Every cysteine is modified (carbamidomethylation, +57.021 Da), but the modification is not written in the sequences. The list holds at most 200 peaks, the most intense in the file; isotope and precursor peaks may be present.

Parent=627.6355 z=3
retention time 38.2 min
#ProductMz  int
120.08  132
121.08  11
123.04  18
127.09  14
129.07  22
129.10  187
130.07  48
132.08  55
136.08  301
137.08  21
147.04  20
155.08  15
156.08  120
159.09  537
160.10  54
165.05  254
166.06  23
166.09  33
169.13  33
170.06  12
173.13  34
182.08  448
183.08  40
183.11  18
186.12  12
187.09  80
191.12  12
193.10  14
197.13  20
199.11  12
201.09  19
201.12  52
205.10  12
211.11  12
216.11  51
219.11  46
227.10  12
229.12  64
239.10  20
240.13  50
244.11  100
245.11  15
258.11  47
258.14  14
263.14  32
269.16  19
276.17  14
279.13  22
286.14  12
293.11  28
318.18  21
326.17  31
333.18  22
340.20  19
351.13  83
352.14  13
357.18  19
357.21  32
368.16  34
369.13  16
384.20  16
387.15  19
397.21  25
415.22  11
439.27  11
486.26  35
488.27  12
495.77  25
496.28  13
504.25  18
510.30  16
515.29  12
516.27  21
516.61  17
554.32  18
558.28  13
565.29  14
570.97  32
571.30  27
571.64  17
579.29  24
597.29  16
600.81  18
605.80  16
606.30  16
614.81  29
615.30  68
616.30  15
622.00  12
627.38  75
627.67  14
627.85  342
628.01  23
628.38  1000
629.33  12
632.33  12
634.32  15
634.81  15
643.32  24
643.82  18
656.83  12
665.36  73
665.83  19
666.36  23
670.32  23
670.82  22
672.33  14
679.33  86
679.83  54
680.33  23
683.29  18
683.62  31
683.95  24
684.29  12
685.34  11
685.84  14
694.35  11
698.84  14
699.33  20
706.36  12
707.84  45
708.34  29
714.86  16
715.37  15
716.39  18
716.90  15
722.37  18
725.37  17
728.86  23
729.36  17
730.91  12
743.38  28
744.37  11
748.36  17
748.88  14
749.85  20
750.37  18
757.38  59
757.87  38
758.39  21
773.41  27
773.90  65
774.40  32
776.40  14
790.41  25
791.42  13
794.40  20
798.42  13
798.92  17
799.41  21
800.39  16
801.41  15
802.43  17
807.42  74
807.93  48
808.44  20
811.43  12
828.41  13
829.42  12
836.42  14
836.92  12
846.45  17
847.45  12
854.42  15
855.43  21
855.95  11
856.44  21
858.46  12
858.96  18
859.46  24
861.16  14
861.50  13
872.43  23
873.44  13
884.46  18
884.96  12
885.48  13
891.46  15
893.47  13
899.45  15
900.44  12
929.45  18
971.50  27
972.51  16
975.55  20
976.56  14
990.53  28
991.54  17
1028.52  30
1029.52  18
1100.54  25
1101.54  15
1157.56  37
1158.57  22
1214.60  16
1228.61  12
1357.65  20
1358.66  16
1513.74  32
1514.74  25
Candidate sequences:
  KEVEEKEVEGAEVGWY - very high
Modifications: none; Calculated mass: 1879.8840 Da; Explained intensity: 36%; Bonds covered: 13 of 15; Precursor neutral mass: 1879.885 Da; Residues whose order the peaks leave open: K1-E2
Marked peaks: GA internal 129.07, immonium Y 136.08, immonium Y isotope 137.08, immonium W 159.09, immonium W isotope 160.10, y1 182.08, y1 isotope 183.08, AE internal 201.09, EV-CO internal 201.12, EV-H2O internal 211.11, GW-CO internal 216.11, EV internal 229.12, b2-H2O 240.13, GW internal 244.11, GW internal isotope 245.11, EGA internal 258.11, b2 258.14, VEG internal 286.14, VEGA internal 357.18, b3 357.21, y2 368.16, EGAE internal 387.15, b10++ 579.29, b5-H2O 597.29, b11-H2O++ 605.80, b11-NH3++ 606.30, b11++ 614.81, b5 615.30, b5 isotope 616.30, b12-H2O++ 670.32, b12-H2O++ isotope 670.82, b12++ 679.33, b12++ isotope 679.83, b12++ 2nd isotope 680.33, b13++ 728.86, b13++ isotope 729.36, b6 743.38, b14-H2O++ 748.36, b14++ 757.38, b7-H2O 854.42, b7 872.43, b7 isotope 873.44, b8 971.50, b8 isotope 972.51, b9 1100.54, b9 isotope 1101.54, b10 1157.56, b10 isotope 1158.57, b11 1228.61, b12 1357.65, b12 isotope 1358.66, b14 1513.74, b14 isotope 1514.74

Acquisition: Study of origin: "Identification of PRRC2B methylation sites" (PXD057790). Organism(s): Homo sapiens. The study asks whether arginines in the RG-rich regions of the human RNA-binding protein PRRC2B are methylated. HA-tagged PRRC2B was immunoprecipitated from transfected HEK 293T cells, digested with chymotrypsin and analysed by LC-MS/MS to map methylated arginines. Anti-HA immunoprecipitation from HEK 293T cells; S-trap digestion with chymotrypsin, reduction and alkylation, Oasis HLB cleanup; nanoAcquity nanoLC on Q Exactive Plus, DDA Top10; Proteome Discoverer search for arginine methylation. Digestion was done with chymotrypsin. The peptide ions were fragmented by HCD.